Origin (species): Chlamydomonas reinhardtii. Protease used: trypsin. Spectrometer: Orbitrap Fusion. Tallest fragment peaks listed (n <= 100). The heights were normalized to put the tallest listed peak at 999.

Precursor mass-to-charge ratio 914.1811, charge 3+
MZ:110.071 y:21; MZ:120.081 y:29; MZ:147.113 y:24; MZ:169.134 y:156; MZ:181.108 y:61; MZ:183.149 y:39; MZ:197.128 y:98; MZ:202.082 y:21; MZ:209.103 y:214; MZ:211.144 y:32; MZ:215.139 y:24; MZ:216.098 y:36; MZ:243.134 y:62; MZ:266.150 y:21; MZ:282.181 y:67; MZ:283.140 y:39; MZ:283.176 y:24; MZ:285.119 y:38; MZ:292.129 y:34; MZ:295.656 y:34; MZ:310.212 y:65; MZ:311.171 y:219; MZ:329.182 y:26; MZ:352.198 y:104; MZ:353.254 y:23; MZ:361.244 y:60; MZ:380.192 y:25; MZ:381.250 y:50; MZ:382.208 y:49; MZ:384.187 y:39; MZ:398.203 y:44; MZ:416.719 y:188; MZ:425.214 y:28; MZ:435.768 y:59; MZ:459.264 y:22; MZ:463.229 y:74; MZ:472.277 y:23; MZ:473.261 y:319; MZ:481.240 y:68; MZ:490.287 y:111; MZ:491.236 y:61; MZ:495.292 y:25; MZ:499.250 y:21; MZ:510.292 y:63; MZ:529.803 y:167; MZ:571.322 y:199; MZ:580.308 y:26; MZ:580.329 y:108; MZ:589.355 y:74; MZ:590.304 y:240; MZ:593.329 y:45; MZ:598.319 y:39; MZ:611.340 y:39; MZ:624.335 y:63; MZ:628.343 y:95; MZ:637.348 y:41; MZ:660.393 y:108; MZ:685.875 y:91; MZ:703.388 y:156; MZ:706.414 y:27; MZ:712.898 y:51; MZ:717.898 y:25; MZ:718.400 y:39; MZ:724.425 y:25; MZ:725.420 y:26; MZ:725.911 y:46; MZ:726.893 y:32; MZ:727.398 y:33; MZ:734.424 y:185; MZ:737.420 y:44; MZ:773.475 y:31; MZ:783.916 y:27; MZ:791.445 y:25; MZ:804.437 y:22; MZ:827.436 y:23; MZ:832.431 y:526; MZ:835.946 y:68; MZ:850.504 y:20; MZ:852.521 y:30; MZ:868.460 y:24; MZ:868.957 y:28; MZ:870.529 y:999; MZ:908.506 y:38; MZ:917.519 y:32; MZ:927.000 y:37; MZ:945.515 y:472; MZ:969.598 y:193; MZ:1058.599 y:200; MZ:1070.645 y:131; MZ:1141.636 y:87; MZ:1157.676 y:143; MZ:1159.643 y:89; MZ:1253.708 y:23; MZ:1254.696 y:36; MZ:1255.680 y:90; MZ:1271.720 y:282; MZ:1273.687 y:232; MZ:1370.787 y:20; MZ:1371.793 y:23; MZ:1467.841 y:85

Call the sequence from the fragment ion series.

For the precursor at m/z 914.1811 in charge state 3+, the neutral mass is 2739.521 Da.

The y series is read from the C-terminus and starts from water plus a proton (19.018):
y1 147.113: +128.095 = K
y3 361.244: +214.131 = a gap consistent with L/I + T
y4 490.287: +129.043 = E
y5 589.355: +99.068 = V
y6 660.393: +71.038 = A
y7 773.475: +113.082 = L/I
y8 870.529: +97.054 = P
y9 969.598: +99.069 = V
y10 1070.645: +101.047 = T
y11 1157.676: +87.031 = S
y12 1271.720: +114.044 = N
y13 1370.787: +99.067 = V
y14 1467.841: +97.054 = P
Remaining mass between the last y ion and MH+: 1272.69 = a gap of unknown composition

For the b series, read from the N-terminus and start from a proton (1.007):
b2 209.103: +208.096 = a gap consistent with A + H
b 491.236: +282.133 = a gap of unknown composition
b 590.304: +99.068 = V
b 703.388: +113.084 = L/I
b 832.431: +129.043 = E
b 945.515: +113.084 = L/I
b 1058.599: +113.084 = L/I
b 1159.643: +101.044 = T
b 1273.687: +114.044 = N

Together the steps give [208.096 Da][282.133 Da]VLELLTNPVNSTVPLAVE[214.131 Da]K, with each open stretch written as its mass. Read L as L or I.

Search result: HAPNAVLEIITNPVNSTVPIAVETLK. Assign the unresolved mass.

- HA: calculated 208.096, observed 208.096
- PNA: calculated 282.133, observed 282.133
- TL: calculated 214.132, observed 214.131
Calculated mass 2739.517 Da; observed 2739.521 Da.

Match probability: 99%
Annotation: 110.07 -> imm(H) | 147.11 -> y1 | 169.13 -> internal PV-CO | 181.11 -> a2 | 183.15 -> internal PI-CO | 197.13 -> internal PV | 202.08 -> internal NS | 209.10 -> b2 | 211.14 -> internal PI | 215.14 -> internal IT | 216.10 -> internal TN | 243.13 -> internal LE | 282.18 -> internal PIA | 283.14 -> internal APN | 295.66 -> b6++ | 310.21 -> internal VPI | 311.17 -> internal NPV | 329.18 -> internal ITN | 352.20 -> b7++ | 361.24 -> y3 | 381.25 -> internal VPIA | 382.21 -> internal PNAV | 398.20 -> internal PVNS | 416.72 -> b8++ | 425.21 -> internal NPVN | 435.77 -> y8++ | 472.28 -> y4-H2O | 473.26 -> b9++ | 490.29 -> y4 | 491.24 -> b5 | 495.29 -> internal PNAVL | 499.25 -> internal PVNST | 510.29 -> internal PIAVE | 529.80 -> b10++ | 571.32 -> b11-H2O++ | 580.33 -> b11++ | 589.36 -> y5 | 590.30 -> b6 | 598.32 -> internal PVNSTV | 611.34 -> internal PIAVET | 624.34 -> internal PNAVLE | 628.34 -> b12-H2O++ | 637.35 -> b12++ | 660.39 -> y6 | 685.88 -> b13++ | 703.39 -> b7 | 725.42 -> y14-H2O++ | 725.91 -> y14-NH3++ | 726.89 -> b14-NH3++ | 727.40 -> b14-NH3++ iso1 | 734.42 -> y14++ | 773.48 -> y7 | 783.92 -> b15-NH3++ | 791.45 -> y15++ | 804.44 -> a8 | 827.44 -> b16-NH3++ | 832.43 -> b8 | 835.95 -> b16++ | 852.52 -> y8-H2O | 870.53 -> y8 | 908.51 -> precursor-NH3+++ | 917.52 -> a9 | 927.00 -> b18-H2O++ | 945.52 -> b9 | 969.60 -> y9 | 1058.60 -> b10 | 1070.65 -> y10 | 1141.64 -> b11-H2O | 1157.68 -> y11 | 1159.64 -> b11 | 1253.71 -> y12-H2O | 1254.70 -> y12-NH3 | 1255.68 -> b12-H2O | 1271.72 -> y12 | 1273.69 -> b12 | 1370.79 -> y13 | 1371.79 -> y13 iso1 | 1467.84 -> y14